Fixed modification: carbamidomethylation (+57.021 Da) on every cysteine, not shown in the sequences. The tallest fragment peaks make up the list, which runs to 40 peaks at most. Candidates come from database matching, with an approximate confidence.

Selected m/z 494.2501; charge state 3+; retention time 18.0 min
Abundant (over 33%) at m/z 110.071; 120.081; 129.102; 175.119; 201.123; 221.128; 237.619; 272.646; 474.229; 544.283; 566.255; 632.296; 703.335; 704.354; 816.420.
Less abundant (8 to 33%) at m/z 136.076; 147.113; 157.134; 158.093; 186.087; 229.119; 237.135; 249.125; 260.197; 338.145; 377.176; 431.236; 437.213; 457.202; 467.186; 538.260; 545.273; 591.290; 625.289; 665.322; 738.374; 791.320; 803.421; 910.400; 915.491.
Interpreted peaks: {"y1 +R": 175.119, "y3 +SD": 377.176, "y4 +P": 474.229, "y4(2+)": 237.619, "y5 +A": 545.273, "y6 +S": 632.296, "y7 +A": 703.335, "y8 +L": 816.420, "y9 +V": 915.491, "y11(2+) +EH": 591.290, "b2 +VE": 229.119, "b5 +AEH": 566.255, "b6 +V": 665.322, "y1-NH3": 158.093, "y4-NH3": 457.202, "a2": 201.123, "a5": 538.260, "internal HV": 237.135, "internal AEH": 338.145, "internal AEHV": 437.213, "internal EAEH": 467.186, "imm(H)": 110.071}
Candidates: {"VEAEHVLASAPSDR": 0.99}
Mods: none
Monoisotopic mass: 1479.7318 Da
Error: -2.2 ppm
Bonds covered: 10 of 13
Protein: Pyrroline-5-carboxylate reductase 3 (PYCR3, Q58D08)
Location: 35-48
Observed mass: 1479.728 Da

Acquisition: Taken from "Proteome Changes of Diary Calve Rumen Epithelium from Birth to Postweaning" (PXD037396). Derived from Bos taurus. Sample conditions: strain: Holstein; material: rumen epithelium. Enzyme used for proteolysis: trypsin. Instrument = Q Exactive HF; fragmentation = HCD.